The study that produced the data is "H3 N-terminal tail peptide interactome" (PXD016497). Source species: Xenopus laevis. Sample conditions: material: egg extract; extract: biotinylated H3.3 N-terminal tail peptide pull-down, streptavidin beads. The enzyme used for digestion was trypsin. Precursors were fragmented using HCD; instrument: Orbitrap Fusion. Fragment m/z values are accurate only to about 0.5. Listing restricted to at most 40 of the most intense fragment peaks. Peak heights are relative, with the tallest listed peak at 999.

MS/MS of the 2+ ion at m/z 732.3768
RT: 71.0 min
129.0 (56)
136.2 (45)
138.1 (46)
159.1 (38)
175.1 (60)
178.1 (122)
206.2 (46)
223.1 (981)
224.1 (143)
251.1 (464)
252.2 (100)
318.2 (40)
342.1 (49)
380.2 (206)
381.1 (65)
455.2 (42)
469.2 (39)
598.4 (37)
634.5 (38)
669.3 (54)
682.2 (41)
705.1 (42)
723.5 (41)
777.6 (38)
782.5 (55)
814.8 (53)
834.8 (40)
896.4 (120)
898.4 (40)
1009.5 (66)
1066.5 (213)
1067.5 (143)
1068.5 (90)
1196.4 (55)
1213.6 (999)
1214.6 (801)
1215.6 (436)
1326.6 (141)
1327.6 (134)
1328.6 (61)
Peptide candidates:
- HIFGLNIAEYMR, probability 99%
Formula: C67H102N18O17S | Monoisotopic mass: 1462.7391 Da | Precursor mass error: -0.0 ppm | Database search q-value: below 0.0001 | Protein's organism: Xenopus laevis | Neutral mass: 1462.739 Da
Assignments: y1 at 175.1 | y3 at 469.2 | y5 at 669.3 | y6 at 782.5 | y7 at 896.4 | y8 at 1009.5 | y9 at 1066.5 | y10 at 1213.6 | y11 at 1326.6 | b2 at 251.1 | b4 at 455.2 | b6 at 682.2 | b3-H2O at 380.2 | a2 at 223.1 | p-H2O^2 at 723.5 | immonium Y at 136.2 | y9 iso1 at 1067.5 | y10 iso1 at 1214.6 | y11 iso1 at 1327.6